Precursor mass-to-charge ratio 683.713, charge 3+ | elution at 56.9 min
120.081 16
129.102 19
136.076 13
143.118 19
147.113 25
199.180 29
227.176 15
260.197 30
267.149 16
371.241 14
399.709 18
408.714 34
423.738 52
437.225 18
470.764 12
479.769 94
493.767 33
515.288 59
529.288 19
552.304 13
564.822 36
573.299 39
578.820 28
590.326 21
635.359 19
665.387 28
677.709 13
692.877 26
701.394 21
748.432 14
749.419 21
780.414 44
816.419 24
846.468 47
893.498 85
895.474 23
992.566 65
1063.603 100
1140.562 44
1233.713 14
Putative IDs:
1. RTISDKDGIAVIDLYELK	0.99
Modifications: none; Chemical formula: C91H153N23O30; Monoisotopic mass: 2048.1154 Da; Protein: Condensin complex subunit capg-1 (capg-1, G5EFJ4); Position in protein: 679-696; Observed mass: 2048.117 Da
Annotation:
147.113,y1
260.197,y2
552.304,y4
665.387,y5
780.414,y6
893.498,y7
992.566,y8
1063.603,y9
1233.713,y11
371.241,b3
573.299,b5
701.394,b6
816.419,b7
408.714,b7²⁺
437.225,b8²⁺
493.767,b9²⁺
529.288,b10²⁺
578.820,b11²⁺
635.359,b12²⁺
692.877,b13²⁺
749.419,b14²⁺
895.474,b16²⁺
129.102,y1-H2O
399.709,b7-H2O²⁺
677.709,prec-H2O³⁺
136.076,immonium Y

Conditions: Source species: Caenorhabditis elegans. The digestion used trypsin. The experiment used Orbitrap Ascend as its mass spectrometer.